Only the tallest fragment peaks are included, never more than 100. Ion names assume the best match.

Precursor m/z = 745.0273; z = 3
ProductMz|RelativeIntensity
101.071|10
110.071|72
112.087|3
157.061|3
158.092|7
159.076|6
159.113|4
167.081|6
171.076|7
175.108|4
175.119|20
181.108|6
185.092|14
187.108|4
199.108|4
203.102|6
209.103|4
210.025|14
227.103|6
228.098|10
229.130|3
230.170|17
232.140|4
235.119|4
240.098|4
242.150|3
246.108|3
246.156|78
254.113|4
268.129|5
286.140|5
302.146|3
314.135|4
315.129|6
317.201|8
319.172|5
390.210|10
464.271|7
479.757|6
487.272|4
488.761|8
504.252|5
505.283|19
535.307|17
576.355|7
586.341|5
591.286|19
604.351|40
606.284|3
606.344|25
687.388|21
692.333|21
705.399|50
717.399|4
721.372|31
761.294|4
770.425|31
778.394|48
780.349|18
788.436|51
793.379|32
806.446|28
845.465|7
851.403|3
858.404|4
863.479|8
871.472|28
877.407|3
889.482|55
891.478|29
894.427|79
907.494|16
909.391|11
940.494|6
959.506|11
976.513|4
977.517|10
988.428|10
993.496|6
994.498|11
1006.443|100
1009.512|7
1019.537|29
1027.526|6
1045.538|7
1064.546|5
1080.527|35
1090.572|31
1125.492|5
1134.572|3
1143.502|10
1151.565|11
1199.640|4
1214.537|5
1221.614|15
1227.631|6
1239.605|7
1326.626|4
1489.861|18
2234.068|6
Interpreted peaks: 101.071 is imm Q | 110.071 is imm H | 112.087 is imm R-NH3 | 158.092 is y1-NH3 | 175.119 is y1 | 228.098 is int. STG-H2O | 229.130 is y2-NH3 | 230.170 is whole tag | 246.108 is int. STG | 246.156 is y2 | 286.140 is int. N(+0.98)GI | 314.135 is int. PES | 315.129 is int. AAN(+0.98)G | 317.201 is b1 | 464.271 is b2 | 535.307 is b3 | 606.284 is y6 | 606.344 is b4 | 721.372 is b5 | 778.394 is b6 | 780.349 is y8 | 863.479 is a7 | 891.478 is b7 | 909.391 is y9 | 988.428 is y10-H2O | 1006.443 is y10 | 1019.537 is b8 | 1090.572 is b9 | 1125.492 is y11-H2O | 1143.502 is y11 | 1199.640 is a10 | 1214.537 is y12 | 1227.631 is b10
Proposed peptide: (+229.16)-SFAAN(+0.98)GIQAHPESSTGSDAR
Posterior probability: 0.99
Molecular formula: C90[13C]4H146N27[15N]O35
Intensity explained: 43%
Backbone bonds with an ion: 15 of 19
Taxon: Homo sapiens
Order not shown by the fragments: T15-D18

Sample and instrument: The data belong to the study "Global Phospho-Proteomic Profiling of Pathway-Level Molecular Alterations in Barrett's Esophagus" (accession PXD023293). organism=Homo sapiens. Sample conditions: material: esophageal biopsy; multiplexed: Barrett's esophagus, paired adjacent normal and non-Barrett's control biopsies. Digestion: trypsin. Which instrument? Q Exactive HF-X. The peak lists were processed by MaxQuant, which moves fragments of known charge to their 1+ m/z.